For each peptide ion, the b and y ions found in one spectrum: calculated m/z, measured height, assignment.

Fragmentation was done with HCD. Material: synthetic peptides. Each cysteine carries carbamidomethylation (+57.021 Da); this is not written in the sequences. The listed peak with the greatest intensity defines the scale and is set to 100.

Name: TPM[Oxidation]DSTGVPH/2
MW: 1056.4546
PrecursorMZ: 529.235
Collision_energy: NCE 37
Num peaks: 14
156.077 45 y1
199.108 5 b2
253.130 100 y2
352.198 2 y3
409.219 3 y4
461.170 3 b4
478.711 13 y9 2+
510.267 3 y5
548.202 3 b5
597.299 4 y6
706.271 3 b7
712.326 6 y7
805.340 3 b8
859.361 5 y8

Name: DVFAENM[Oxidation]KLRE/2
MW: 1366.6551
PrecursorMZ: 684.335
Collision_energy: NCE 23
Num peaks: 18
215.103 20 b2
304.162 11 y2
362.171 23 b3
417.246 11 y3
433.208 10 b4
468.234 6 y7 2+
503.753 24 y8 2+
562.251 5 b5
577.287 100 y9 2+
610.808 38 b10 2+
626.821 20 y10 2+
692.376 6 y5
806.419 21 y6
823.329 2 b7
935.461 21 y7
1006.499 22 y8
1064.508 7 b9
1153.567 13 y9

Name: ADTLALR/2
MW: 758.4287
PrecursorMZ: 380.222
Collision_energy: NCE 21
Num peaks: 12
175.119 7 y1
187.071 36 b2
236.666 6 y4 2+
287.190 15 y5 2+
288.119 21 b3
288.203 13 y2
344.703 1 y6 2+
359.240 100 y3
401.203 3 b4
472.324 51 y4
573.372 90 y5
688.399 18 y6

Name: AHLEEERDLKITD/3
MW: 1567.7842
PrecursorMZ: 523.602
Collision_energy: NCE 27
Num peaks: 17
134.045 10 y1
209.103 61 b2
235.092 26 y2
322.187 13 b3
348.177 4 y3
430.745 2 y7 2+
451.230 2 b4
490.725 5 b8 2+
495.267 24 y8 2+
547.267 3 b9 2+
559.788 3 y9 2+
580.273 7 b5
611.315 22 b10 2+
624.309 26 y10 2+
667.857 18 b11 2+
680.851 100 y11 2+
749.381 4 y12 2+

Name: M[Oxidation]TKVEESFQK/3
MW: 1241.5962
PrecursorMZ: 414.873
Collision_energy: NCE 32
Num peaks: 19
147.113 53 y1
211.624 10 y3 2+
249.090 8 b2
255.140 9 y4 2+
275.171 44 y2
319.661 2 y5 2+
377.185 5 b3
422.240 65 y3
476.254 10 b4
497.764 29 y8 2+
509.272 100 y4
548.288 6 y9 2+
605.296 8 b5
638.314 43 y5
734.339 3 b6
767.357 42 y6
821.371 4 b7
866.425 40 y7
994.520 2 y8

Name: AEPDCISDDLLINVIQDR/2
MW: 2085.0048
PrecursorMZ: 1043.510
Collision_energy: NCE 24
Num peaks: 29
175.119 2 y1
201.087 2 b2
290.146 3 y2
418.204 8 y3
531.289 11 y4
573.197 3 b5
630.357 4 y5
686.281 8 b6
744.400 25 y6
773.313 1 b7
837.430 1 y14 2+
857.484 15 y7
888.340 1 b8
943.470 100 y16 2+
970.568 11 y8
1003.367 2 b9
1007.991 1 y17 2+
1083.652 4 y9
1116.451 4 b10
1198.679 4 y10
1229.535 5 b11
1313.706 5 y11
1342.620 5 b12
1400.738 19 y12
1513.822 3 y13
1555.731 2 b14
1668.815 1 b15
1673.853 2 y14
1885.932 1 y16

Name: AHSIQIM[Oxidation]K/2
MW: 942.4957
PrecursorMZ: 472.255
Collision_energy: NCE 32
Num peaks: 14
147.113 12 y1
209.103 100 b2
269.143 3 b5 2+
294.148 23 y2
296.135 14 b3
407.232 12 y3
409.219 3 b4
436.737 24 y7 2+
535.291 5 y4
537.278 18 b5
648.375 8 y5
650.362 10 b6
735.407 35 y6
797.397 2 b7